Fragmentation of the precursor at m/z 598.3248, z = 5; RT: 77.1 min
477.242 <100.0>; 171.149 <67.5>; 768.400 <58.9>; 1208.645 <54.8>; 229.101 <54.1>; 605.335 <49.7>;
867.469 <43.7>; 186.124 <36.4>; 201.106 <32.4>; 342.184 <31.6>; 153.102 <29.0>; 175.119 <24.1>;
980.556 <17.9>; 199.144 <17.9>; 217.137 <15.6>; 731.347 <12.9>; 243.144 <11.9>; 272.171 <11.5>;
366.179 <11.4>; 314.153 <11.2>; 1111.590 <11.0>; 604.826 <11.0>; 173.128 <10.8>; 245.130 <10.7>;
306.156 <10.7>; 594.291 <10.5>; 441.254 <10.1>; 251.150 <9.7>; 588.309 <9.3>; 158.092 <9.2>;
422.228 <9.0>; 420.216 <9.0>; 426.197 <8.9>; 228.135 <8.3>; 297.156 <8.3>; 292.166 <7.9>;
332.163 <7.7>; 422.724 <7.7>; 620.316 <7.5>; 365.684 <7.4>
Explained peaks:
y1: 175.119
y4: 420.216
y5: 477.242
y6: 605.335
y7: 768.400
y8: 867.469
y9: 980.556
y10: 1111.590
y11: 1208.645
y11++: 604.826
b2: 199.144
y1-NH3: 158.092
y6-NH3: 588.309
a2: 171.149
int GK: 186.124
int PM-CO: 201.106
int LM-CO: 217.137
int VQ: 228.135
int PM: 229.101
int GGK: 243.144
int LM: 245.130
int HL: 251.150
int YK: 292.166
int PAH: 306.156
int LMS-H2O: 314.153
int LMS: 332.163
int PMI: 342.184
int PMIV: 441.254
Interpretation: VVQGKEPAHLMSLFGGKPMIVYKGGTSR
Chance of being right: 0.90
Precursor mass error: -0.3 ppm
Explained intensity: 85%
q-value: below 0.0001
Protein: Gelsolin (GSN, Q28372)
Protein positions: 475-502
Order not fixed by the main ion series: Q3-K17, G25-S27

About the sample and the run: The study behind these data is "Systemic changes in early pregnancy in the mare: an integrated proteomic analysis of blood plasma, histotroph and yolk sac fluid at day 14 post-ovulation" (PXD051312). Organism: Equus caballus. Proteolysis: trypsin. Precursors were fragmented using HCD.